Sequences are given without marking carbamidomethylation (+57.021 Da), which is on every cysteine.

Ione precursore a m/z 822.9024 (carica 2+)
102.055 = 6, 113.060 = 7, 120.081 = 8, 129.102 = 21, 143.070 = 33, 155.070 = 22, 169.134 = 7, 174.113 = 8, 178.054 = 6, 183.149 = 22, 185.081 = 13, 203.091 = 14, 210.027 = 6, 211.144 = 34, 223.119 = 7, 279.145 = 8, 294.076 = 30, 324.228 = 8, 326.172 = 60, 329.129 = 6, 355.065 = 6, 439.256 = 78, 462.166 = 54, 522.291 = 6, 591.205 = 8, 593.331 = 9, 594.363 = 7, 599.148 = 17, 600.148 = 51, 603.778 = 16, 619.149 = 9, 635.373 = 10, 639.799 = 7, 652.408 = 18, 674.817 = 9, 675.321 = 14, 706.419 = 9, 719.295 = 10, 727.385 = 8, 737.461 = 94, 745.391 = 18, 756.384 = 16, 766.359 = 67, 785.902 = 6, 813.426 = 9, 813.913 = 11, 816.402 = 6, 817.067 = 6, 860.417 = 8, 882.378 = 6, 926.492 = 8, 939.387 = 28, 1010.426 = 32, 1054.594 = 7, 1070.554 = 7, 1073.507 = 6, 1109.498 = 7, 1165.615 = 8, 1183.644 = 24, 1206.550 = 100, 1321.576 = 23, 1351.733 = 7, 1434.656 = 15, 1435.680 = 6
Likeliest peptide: IPLDPVAGYKEPACD
Confidence: very high, 99%
Molecular formula: C73H113N17O24S; Precursor error: +2.3 ppm; Explained intensity: 60%; Bond coverage: 13 of 14; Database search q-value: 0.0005; Protein: Alpha-2-HS-glycoprotein (AHSG, P12763); Position in protein: 19-33; Taxon: Bos taurus; Stretches of unproven order: P12-A13
Annotation:
| m/z | ion |
|---|---|
| 294.08 | y2 |
| 462.17 | y4 |
| 591.21 | y5 |
| 719.30 | y6 |
| 882.38 | y7 |
| 939.39 | y8 |
| 1010.43 | y9 |
| 1109.50 | y10 |
| 1206.55 | y11 |
| 603.78 | y11 2+ |
| 1321.58 | y12 |
| 1434.66 | y13 |
| 766.36 | y14 2+ |
| 211.14 | b2 |
| 324.23 | b3 |
| 439.26 | b4 |
| 635.37 | b6 |
| 706.42 | b7 |
| 926.49 | b9 |
| 1054.59 | b10 |
| 1183.64 | b11 |
| 1351.73 | b13 |
| 756.38 | b14 2+ |
| 1165.62 | b11-H2O |
| 183.15 | a2 |
| 326.17 | internal PLD |
| 329.13 | internal PAC |
| 522.29 | internal PLDPV |
| 593.33 | internal PLDPVA |
| 102.06 | imm. E |

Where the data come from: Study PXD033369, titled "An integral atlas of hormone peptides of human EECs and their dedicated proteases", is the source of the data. Biological source: Homo sapiens. Conditions of this sample: genotype: wild type. No protease was added before measurement. MS/MS acquired on Orbitrap Exploris 480.